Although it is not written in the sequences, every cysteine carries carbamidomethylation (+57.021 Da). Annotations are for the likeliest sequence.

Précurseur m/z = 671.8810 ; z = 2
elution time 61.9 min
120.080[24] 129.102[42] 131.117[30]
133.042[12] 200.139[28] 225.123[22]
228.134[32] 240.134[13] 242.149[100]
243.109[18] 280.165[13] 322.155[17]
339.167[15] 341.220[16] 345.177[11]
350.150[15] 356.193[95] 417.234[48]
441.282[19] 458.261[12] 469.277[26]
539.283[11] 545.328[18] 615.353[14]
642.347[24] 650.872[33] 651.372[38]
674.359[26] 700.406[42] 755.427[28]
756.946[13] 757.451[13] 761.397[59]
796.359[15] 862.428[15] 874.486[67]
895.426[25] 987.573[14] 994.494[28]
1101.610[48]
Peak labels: 417.234 [y4], 545.328 [y5 +K], 761.397 [y7 +SE], 874.486 [y8 +L], 987.573 [y9 +I], 1101.610 [y10 +N], 242.149 [b2 +IQ], 356.193 [b3 +N], 469.277 [b4 +I], 225.123 [b2-NH3], 339.167 [b3-NH3], 441.282 [a4], 200.139 [NI-CO internal], 228.134 [NI internal], 243.109 [QN internal], 341.220 [NIL internal], 345.177 [SEK internal], 458.261 [LSEK internal]
Candidate sequences:
* IQNILSEKPTVT	0.99
Formula: C59H103N15O20; Matched intensity: 57%; Bonds covered: 6 of 11; Source protein: Serum paraoxonase/arylesterase 2 (PON2, Q15165); Residues: 306-317; Neutral mass: 1341.747 Da; Cleavage: one end was not made by the enzyme; Order not fixed by the main ion series: I1-Q2, S6-E7, P9-T12

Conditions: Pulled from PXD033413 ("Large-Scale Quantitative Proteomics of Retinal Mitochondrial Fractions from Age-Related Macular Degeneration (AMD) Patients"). The sample was taken from Homo sapiens. Digestion: trypsin. Data acquired on Orbitrap Fusion Lumos.